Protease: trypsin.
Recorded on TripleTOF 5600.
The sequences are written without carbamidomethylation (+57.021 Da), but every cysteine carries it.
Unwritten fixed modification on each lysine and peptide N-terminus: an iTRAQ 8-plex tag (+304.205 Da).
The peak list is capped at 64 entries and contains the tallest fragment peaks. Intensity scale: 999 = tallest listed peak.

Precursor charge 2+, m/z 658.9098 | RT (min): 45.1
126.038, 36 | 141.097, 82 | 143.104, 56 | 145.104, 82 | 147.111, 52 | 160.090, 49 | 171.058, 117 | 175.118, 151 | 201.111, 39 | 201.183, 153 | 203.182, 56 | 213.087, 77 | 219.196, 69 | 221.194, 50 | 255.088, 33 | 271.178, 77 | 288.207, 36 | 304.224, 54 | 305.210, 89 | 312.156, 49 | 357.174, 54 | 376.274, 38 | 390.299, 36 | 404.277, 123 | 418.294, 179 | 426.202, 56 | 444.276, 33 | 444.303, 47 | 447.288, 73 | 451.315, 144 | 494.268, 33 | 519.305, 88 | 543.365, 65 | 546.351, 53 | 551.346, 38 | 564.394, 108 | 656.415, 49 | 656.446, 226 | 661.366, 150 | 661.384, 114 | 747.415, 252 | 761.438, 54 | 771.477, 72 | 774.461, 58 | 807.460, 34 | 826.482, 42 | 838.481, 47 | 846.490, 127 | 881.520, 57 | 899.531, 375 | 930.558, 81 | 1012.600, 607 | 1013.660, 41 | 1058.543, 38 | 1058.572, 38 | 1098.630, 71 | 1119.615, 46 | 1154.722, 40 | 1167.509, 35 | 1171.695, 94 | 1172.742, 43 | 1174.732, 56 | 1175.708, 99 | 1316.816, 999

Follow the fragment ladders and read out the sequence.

The neutral mass is 1315.805 Da for the 2+ precursor at m/z 658.9098.

y ions in order from the C-terminus, measured from water plus a proton (19.018):
y1 175.118: +156.100 = R
y2 288.207: +113.089 = L/I
y ion 543.365: +255.158 = possibly R + V
y ion 656.446: +113.081 = L/I
y ion 771.477: +115.031 = D
y ion 899.531: +128.054 = Q
Subtracting the last y ion from MH+: 417.28 = L/I with the terminal +304.21

Series: b; read from: N-terminus; start: a proton (1.007):
b1 418.294: +417.287 = L/I with the terminal +304.21
b2 546.351: +128.057 = Q
b3 661.384: +115.033 = D
b4 774.461: +113.077 = L/I
b ion 930.558: +156.097 = possibly R, or G + V
End of the b ladder to MH+ - H2O: 368.24 = residues not identified by this step

b 930.558 plus y 288.207 differs from the neutral mass plus two protons by 99.05 = V

Result: LQDL[gap 156.097]VLR, incomplete where a mass is shown. L = Leu or Ile.

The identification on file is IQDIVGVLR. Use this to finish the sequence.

VG weighs 156.090, for the gap of 156.097.
Whole peptide: calculated 1315.813 Da, measured 1315.805.

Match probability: 0.99
Identified fragments: {"y1": 175.12, "y2": 288.21, "y5": 543.37, "y6": 656.45, "y7": 771.48, "y8": 899.53, "b1": 418.29, "b2": 546.35, "b3": 661.38, "b4": 774.46, "b6": 930.56, "y2-NH3": 271.18, "y8-H2O": 881.52, "b7-NH3": 1012.60, "a1": 390.30, "precursor": 1316.82, "intact tag": 305.21}